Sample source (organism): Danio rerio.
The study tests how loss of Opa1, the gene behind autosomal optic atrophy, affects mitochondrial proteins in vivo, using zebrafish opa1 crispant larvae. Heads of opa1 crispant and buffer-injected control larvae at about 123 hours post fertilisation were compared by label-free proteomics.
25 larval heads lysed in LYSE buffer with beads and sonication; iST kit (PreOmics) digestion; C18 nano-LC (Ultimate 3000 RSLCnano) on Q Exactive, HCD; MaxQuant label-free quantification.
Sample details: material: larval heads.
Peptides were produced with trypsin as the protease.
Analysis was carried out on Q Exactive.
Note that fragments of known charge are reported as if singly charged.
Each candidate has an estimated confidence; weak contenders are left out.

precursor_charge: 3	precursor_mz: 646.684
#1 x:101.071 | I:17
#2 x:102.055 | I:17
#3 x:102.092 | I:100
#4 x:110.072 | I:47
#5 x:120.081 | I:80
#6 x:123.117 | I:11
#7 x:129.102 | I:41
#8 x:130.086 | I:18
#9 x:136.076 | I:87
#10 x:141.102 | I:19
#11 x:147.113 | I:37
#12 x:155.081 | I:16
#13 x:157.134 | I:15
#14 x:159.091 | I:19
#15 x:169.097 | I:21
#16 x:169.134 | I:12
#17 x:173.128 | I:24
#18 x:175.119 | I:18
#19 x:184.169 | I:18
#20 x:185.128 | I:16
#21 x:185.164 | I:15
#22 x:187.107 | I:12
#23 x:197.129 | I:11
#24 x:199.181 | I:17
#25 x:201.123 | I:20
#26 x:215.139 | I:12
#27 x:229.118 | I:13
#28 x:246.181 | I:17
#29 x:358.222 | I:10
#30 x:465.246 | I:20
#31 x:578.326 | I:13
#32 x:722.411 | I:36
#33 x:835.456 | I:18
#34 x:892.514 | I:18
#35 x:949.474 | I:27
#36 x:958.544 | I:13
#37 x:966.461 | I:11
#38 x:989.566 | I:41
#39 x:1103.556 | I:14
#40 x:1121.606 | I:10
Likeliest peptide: IDVHIQENPGISFLEVK, probability 99%
PTMs: none; Chemical formula: C88H140N22O27; Matched intensity: 50%; Backbone bonds with an ion: 9 of 16; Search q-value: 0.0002; Neutral mass: 1937.030 Da
Annotation: 147.113 -> y1 +K, 246.181 -> y2 +V, 722.411 -> y6, 892.514 -> y8 +GI, 989.566 -> y9 +P, 229.118 -> b2 +ID, 465.246 -> b4 +VH, 578.326 -> b5 +I, 949.474 -> b8 +QEN, 1103.556 -> b10 +PG, 129.102 -> y1-H2O, 130.086 -> y1-NH3, 201.123 -> a2, 155.081 -> internal-PG, 101.071 -> imm(Q), 102.055 -> imm(E), 110.072 -> imm(H), 120.081 -> imm(F)